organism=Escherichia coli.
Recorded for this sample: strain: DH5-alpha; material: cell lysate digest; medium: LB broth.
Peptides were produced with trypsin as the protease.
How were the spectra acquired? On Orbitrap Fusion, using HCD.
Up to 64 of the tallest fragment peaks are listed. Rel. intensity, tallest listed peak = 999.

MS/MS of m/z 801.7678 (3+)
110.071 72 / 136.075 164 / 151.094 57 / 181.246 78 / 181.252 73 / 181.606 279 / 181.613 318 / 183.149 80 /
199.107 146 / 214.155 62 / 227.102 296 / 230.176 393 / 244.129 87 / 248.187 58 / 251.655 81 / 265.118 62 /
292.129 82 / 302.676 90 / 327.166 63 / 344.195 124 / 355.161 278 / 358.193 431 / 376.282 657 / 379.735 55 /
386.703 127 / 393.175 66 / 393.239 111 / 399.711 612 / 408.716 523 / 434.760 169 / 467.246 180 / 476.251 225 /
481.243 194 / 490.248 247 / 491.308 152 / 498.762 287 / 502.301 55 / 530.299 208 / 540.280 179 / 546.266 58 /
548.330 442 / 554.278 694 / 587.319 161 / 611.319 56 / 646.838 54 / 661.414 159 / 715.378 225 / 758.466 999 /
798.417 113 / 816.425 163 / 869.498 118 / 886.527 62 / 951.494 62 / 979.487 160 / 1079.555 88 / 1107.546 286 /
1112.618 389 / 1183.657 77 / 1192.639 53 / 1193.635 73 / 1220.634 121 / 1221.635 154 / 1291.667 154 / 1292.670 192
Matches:
1) [TMT6plex]-YHGQTYQIAPEQPLGDK[TMT6plex] (prob. 0.99)
Molecular formula: C103[13C]8H169N25[15N]2O32
Theoretical neutral mass: 2402.2636 Da
Mass error: +7.5 ppm
Intensity explained: 77%
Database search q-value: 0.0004
Protein: Intermembrane phospholipid transport system binding protein MlaC (mlaC, P0ADV7)
Protein's organism: Escherichia coli
Termini: one end was not made by the enzyme
Assigned peaks: y5 at 758.466, b7²⁺ at 554.278, y1 at 376.282, b5-H2O²⁺ at 399.711, b5²⁺ at 408.716, y3 at 548.330, b4²⁺ at 358.193, y8 at 1112.618, internal-PE at 227.102, b7 at 1107.546, internal-PEQ at 355.161, b6²⁺ at 490.248, b4 at 715.378, internal-YQIA at 476.251, b2 at 530.299, b6-H2O²⁺ at 481.243, b9 M+1 at 1292.670, y6-H2O²⁺ at 434.760, immonium Y at 136.075, b5 at 816.425, b3 at 587.319, b6 at 979.487, y4 at 661.414, b9 at 1291.667, b8 M+1 at 1221.635, y2 at 491.308, internal-PE-CO at 199.107, b8 at 1220.634, y6-NH3 at 869.498, b5-H2O at 798.417, b1 at 393.239, a7 at 1079.555, internal-YQ at 292.129, y9 at 1183.657, a8 M+1 at 1193.635, immonium H at 110.071, internal-TY at 265.118, y6 at 886.527, a6 at 951.494, a2 at 502.301, y5²⁺ at 379.735, a8 at 1192.639